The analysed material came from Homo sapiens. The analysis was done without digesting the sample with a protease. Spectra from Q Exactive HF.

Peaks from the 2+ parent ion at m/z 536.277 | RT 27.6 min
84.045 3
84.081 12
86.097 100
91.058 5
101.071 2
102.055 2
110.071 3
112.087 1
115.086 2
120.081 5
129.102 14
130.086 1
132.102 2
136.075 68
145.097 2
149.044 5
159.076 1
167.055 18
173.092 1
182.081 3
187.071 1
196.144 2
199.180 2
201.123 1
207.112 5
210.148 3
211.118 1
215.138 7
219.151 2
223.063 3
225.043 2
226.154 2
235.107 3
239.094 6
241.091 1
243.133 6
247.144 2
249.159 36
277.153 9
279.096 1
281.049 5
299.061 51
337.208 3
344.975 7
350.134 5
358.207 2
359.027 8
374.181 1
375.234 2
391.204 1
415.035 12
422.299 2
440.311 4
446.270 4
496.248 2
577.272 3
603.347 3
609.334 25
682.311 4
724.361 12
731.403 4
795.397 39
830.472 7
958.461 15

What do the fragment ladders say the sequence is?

At charge 2+, a precursor m/z of 536.277 gives a neutral mass of 1070.539 Da.

Reading the y ions from the C-terminus, with water plus a proton (19.018) as the start:
y1 132.102: +113.084 = L/I
y3 375.234: +243.132 = possibly D + K, or R + S (order not shown)
y4 446.270: +71.036 = A
y5 609.334: +163.064 = Y
y6 724.361: +115.027 = D
y7 795.397: +71.036 = A
y8 958.461: +163.064 = Y
Final y -> MH+: 113.09 = L/I

What the steps support is LYADYA[gap 243.132]L; they leave the rest open. Leu and Ile weigh the same, so both are written L.

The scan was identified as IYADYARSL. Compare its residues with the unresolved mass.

- RS: calculated 243.133, observed 243.132
Calculated mass 1070.540 Da; observed 1070.539 Da.

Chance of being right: 0.99
Assigned peaks: Imm-L/I = 86.10; Imm-R-NH3 = 112.09; y1+ = 132.10; Imm-Y = 136.08; internal-AD-CO = 159.08; internal-AD = 187.07; y2-H2O+ = 201.12; internal-YA-CO = 207.11; internal-YA = 235.11; a2+ = 249.16; b2+ = 277.15; internal-DY = 279.10; internal-YAD = 350.13; y3-NH3+ = 358.21; y3+ = 375.23; y4+ = 446.27; y5+ = 609.33; y6+ = 724.36; y7+ = 795.40; y8+ = 958.46